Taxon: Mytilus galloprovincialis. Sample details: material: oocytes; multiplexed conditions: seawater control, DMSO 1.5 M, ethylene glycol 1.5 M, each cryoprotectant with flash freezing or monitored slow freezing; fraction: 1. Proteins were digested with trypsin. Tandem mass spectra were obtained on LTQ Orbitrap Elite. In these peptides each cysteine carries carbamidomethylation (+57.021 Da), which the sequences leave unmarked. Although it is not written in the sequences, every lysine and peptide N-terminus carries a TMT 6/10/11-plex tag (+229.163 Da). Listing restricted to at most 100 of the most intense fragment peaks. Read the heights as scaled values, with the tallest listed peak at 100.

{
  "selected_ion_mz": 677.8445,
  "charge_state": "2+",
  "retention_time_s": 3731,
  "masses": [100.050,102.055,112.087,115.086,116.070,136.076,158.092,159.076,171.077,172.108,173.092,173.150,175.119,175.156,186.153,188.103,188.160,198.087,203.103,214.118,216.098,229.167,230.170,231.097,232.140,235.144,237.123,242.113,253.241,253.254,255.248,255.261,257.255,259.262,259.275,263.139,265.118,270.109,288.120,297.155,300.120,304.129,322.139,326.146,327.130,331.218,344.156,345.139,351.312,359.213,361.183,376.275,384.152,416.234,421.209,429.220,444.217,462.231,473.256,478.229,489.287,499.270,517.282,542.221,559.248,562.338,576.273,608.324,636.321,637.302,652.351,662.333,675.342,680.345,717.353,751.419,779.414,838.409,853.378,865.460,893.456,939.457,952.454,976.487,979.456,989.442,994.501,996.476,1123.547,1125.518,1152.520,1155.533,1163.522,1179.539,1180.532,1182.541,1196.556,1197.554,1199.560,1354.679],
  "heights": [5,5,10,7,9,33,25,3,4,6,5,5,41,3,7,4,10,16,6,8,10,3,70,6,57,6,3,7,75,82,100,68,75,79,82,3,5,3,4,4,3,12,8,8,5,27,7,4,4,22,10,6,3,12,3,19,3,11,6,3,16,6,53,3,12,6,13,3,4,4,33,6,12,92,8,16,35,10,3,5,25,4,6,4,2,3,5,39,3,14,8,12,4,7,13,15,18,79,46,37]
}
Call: EGTYVNTEGR
Est. probability: 99%
Other contenders: none found
Calculated mass: 1353.6727 Da | Matched intensity: 44% | Organism: Mytilus galloprovincialis | Neutral mass: 1353.674 Da | Order not fixed by the main ion series: none
Identified fragments:
102.055  imm E
112.087  imm R-NH3
136.076  imm Y
158.092  y1-NH3
175.119  y1
230.170  cleaved tag
232.140  y2
270.109  int(TEG-H2O)
288.120  int(TEG)
304.129  int(GTY-H2O)
322.139  int(GTY)
327.130  int(NTE-H2O)
331.218  a1
344.156  y3-NH3
345.139  int(NTE)
359.213  b1
361.183  y3
416.234  b2
421.209  int(GTYV)
444.217  y4-H2O
462.231  y4
478.229  int(TYVN)
489.287  a3
499.270  b3-H2O
517.282  b3
559.248  y5-NH3
576.273  y5
652.351  a4
662.333  b4-H2O
675.342  y6
680.345  b4
751.419  a5
779.414  b5
838.409  y7
865.460  a6
893.456  b6
939.457  y8
976.487  b7-H2O
979.456  y9-NH3
994.501  b7
996.476  y9
1123.547  b8
1354.679  precursor